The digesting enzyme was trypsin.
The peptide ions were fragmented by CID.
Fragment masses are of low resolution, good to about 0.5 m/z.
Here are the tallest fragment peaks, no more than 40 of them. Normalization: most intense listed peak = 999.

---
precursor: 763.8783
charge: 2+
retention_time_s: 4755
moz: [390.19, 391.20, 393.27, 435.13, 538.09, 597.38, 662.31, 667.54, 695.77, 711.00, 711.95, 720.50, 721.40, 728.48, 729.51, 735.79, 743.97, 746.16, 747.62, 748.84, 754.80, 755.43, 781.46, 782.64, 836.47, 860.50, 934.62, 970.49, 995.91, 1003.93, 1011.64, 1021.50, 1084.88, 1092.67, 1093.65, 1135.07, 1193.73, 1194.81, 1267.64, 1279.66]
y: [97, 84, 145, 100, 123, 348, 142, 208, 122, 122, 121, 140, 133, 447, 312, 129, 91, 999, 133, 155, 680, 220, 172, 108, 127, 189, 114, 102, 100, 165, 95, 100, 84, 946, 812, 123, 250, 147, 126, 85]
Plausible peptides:
1. GFETPTINELSYR [0.99]
PTMs: none; Calculated monoisotopic mass: 1525.7413 Da; Precursor error: +0.5 ppm; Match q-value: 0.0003; Measured neutral mass: 1525.742 Da; Order taken from the database: G1-E3, P5-I7, E9-R13
Fragment matches: 435.13 = b4; 597.38 = y10++; 667.54 = y5; 728.48 = b7-H2O; 754.80 = p-H2O++; 781.46 = y6; 782.64 = y6 isotope; 860.50 = b8; 1092.67 = y9; 1093.65 = y9 isotope; 1193.73 = y10; 1194.81 = y10 isotope